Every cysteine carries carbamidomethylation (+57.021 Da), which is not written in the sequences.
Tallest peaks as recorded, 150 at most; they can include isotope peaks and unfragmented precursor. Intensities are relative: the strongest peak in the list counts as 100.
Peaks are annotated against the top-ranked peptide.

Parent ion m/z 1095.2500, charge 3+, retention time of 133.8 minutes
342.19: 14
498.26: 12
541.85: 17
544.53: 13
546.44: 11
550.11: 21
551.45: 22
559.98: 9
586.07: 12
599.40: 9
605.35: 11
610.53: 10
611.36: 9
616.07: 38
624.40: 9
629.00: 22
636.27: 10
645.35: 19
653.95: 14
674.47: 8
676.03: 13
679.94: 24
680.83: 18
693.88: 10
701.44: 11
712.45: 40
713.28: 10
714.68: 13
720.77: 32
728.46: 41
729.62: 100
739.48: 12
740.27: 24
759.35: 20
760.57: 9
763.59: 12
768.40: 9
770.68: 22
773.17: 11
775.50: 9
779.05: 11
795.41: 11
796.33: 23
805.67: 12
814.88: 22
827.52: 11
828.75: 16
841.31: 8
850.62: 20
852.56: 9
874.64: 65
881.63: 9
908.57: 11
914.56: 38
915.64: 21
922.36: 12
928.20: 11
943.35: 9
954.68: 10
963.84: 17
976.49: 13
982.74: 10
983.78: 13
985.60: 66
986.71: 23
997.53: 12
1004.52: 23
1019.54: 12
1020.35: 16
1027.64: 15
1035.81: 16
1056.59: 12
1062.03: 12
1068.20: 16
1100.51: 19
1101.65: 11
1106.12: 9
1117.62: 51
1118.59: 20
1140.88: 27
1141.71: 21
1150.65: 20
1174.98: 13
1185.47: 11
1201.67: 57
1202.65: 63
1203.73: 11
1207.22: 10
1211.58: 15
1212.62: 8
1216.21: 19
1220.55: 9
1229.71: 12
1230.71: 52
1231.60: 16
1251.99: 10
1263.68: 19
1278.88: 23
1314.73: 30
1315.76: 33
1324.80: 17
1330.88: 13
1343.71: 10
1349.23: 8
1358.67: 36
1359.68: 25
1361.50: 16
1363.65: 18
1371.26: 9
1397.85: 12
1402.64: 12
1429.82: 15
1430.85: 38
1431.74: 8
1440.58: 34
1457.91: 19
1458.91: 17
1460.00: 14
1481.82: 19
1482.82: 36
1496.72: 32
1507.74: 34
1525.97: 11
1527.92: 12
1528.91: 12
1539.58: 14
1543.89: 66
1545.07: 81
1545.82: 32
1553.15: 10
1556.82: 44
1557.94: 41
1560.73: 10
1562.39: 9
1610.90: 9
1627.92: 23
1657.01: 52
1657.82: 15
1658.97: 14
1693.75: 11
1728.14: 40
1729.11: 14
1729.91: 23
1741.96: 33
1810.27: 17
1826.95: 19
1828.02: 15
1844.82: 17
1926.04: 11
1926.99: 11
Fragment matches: b4 (546.44), b10++ (616.07), b5 (645.35), y6 (728.46), b12++ (729.62), b13++ (779.05), y7 (827.52), y8 (914.56), y8 M+1 (915.64), b16++ (928.20), y18++ (963.84), y9 (985.60), y9 M+1 (986.71), y19++ (1027.64), b9-NH3 or y10 (1100.51), b9 (1117.62), b9 M+1 (1118.59), y11 (1201.67), a10 (1202.65), b10 (1230.71), b10 M+1 (1231.60), b23++ (1278.88), y12 (1314.73), b11 (1358.67), b11 M+1 (1359.68), y13 (1429.82), y27++ (1507.74), y14 (1543.89), b13 (1556.82), b13 M+1 (1557.94), b14 (1627.92), y15 (1657.01), y15 M+1 (1657.82), y16 (1728.14), y16 M+1 (1729.11), y17 (1826.95), y17 M+1 (1828.02), y18 (1926.04), y18 M+1 (1926.99)
Call: RLFEVNDENLQVVAINDLTDASVLAHLFK
Certainty: 99%
Mods: none
Formula: C147H235N39O46
Precursor mass error: +1.0 ppm
Cleavages seen: 17 of 28
Protein: Glyceraldehyde-3-phosphate dehydrogenase (gap, Q602B4)

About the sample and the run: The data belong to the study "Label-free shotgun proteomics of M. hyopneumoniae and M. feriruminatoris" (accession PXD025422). The study covers Mesomycoplasma hyopneumoniae 232 and Mycoplasma feriruminatoris. The sample: strain: 232; material: cells; medium: Hayflick medium without glucose with 0.5% sodium pyruvate; time: 48 h growth. Digestion was done with trypsin. MS instrument: LTQ Orbitrap Velos | fragmentation: CID. MS2 resolution: low (0.5 m/z tolerance).